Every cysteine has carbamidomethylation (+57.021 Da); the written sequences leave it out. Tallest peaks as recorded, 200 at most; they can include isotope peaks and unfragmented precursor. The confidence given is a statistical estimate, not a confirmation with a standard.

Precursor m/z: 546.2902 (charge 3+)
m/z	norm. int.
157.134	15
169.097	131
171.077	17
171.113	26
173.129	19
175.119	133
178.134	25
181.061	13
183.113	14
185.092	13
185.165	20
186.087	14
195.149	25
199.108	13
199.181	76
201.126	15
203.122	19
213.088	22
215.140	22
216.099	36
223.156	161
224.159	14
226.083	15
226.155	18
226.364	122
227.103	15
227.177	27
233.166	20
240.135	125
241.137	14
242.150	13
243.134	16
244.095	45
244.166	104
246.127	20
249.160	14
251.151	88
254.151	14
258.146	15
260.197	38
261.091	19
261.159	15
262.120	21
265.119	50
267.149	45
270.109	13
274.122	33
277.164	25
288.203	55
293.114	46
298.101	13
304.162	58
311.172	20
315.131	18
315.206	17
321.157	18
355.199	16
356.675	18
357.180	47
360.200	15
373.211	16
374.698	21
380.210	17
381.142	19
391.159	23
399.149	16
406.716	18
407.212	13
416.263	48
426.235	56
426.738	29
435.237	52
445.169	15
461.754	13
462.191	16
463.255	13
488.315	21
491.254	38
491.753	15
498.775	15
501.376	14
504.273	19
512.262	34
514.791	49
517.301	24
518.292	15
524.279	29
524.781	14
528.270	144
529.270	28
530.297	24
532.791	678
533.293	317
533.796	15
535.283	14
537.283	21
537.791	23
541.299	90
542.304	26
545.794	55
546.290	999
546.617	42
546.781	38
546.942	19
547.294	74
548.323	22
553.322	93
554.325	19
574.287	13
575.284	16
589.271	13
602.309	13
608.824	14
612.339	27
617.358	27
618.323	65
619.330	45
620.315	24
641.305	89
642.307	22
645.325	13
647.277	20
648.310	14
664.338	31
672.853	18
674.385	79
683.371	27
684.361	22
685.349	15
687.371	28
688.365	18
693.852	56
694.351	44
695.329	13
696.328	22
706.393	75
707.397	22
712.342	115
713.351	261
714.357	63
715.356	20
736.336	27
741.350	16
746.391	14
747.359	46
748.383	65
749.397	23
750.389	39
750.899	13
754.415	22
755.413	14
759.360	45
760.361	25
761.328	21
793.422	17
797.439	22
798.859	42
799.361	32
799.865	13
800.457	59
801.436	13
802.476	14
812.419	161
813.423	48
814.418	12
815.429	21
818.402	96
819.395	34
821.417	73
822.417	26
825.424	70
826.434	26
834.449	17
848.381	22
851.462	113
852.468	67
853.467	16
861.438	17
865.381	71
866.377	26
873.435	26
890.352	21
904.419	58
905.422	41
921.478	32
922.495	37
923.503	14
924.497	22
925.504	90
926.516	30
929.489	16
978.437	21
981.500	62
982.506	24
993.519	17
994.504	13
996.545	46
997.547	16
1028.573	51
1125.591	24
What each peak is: 175.119 -> y1 | 223.156 -> a2 | 224.159 -> a2+i | 251.151 -> b2 | 277.164 -> y4^2 | 288.203 -> y2 | 315.131 -> int NEA | 321.157 -> b5^2 | 356.675 -> b6^2 | 357.180 -> y5^2 | 380.210 -> b3-H2O | 391.159 -> int FNE | 406.716 -> y6^2 | 416.263 -> y3 | 463.255 -> y7^2 | 498.775 -> y8^2 | 512.262 -> b4 | 553.322 -> y4 | 554.325 -> y4+i | 620.315 -> y10^2 | 641.305 -> b5 | 642.307 -> b5+i | 693.852 -> y11^2 | 694.351 -> y11^2+i | 696.328 -> y5-NH3 | 712.342 -> b6 | 713.351 -> y5 | 714.357 -> y5+i | 715.356 -> y5+2i | 750.389 -> y12^2 | 812.419 -> y6 | 813.423 -> y6+i | 825.424 -> b7 | 826.434 -> b7+i | 924.497 -> b8 | 925.504 -> y7 | 926.516 -> y7+i | 996.545 -> y8 | 997.547 -> y8+i | 1125.591 -> y9
Proposed sequence: HIFNEALVCHQIR, probability 90%
Mods: only the fixed ones | Calculated mass: 1635.8304 Da | Precursor mass error: +11.2 ppm | Intensity explained: 24% | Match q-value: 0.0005 | From protein: Unconventional myosin-Ib (MYO1B, O43795) | Specificity: one end was not made by the enzyme

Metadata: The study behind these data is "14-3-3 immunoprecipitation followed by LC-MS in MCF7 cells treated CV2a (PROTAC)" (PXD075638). The sample originates from Homo sapiens. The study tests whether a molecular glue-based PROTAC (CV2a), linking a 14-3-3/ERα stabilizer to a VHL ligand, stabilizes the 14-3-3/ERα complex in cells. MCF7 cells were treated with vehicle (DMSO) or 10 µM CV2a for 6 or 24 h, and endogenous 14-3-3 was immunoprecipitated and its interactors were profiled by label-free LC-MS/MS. Conditions of this sample: strain: MCF7; material: cells; extract: pan-14-3-3 immunoprecipitation. Proteolysis was carried out with trypsin. The instrument was Orbitrap Exploris 480, and the fragmentation method was HCD.